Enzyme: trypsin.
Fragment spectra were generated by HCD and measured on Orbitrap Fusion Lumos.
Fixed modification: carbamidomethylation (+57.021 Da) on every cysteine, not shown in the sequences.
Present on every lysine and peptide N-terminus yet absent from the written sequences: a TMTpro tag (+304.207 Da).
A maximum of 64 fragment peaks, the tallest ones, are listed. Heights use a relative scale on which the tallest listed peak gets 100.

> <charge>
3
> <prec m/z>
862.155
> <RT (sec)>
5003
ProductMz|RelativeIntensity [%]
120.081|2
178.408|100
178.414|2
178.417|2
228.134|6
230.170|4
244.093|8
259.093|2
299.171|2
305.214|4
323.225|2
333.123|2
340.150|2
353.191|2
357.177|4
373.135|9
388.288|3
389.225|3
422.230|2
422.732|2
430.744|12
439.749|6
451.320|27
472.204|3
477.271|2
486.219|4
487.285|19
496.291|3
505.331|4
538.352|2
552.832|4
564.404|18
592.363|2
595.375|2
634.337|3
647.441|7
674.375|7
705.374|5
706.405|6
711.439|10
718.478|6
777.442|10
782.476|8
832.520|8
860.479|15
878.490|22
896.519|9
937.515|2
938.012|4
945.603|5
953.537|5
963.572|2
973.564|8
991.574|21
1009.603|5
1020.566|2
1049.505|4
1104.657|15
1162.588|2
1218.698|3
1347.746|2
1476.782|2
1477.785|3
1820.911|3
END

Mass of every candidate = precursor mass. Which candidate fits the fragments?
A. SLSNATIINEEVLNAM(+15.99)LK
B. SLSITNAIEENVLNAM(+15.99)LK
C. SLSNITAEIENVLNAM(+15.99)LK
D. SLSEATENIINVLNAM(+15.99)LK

SLSNATIINEEVLNAM(+15.99)LK, labeled A. Matched b and y ion counts: 16 for A, 11 for B, 11 for C and 9 for D.

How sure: almost certain, 99%
Annotated peaks: int LNA (299.17) | cleaved tag (305.21) | int NAM(+15.99) (333.12) | int INE (357.18) | int NEE (373.14) | y1 (451.32) | int NEEV (472.20) | int INEE (486.22) | b2 (505.33) | y2 (564.40) | b3 (592.36) | y3-CH4SO (647.44) | b4 (706.41) | y3 (711.44) | y4-CH4SO (718.48) | b5 (777.44) | y4 (782.48) | y5-CH4SO (832.52) | b6-H2O (860.48) | b6 (878.49) | y5 (896.52) | y6-CH4SO (945.60) | a7 (963.57) | b7-H2O (973.56) | b7 (991.57) | y6 (1009.60) | b8 (1104.66) | b9 (1218.70) | b10 (1347.75) | b11 (1476.78) | b11 isotope (1477.79)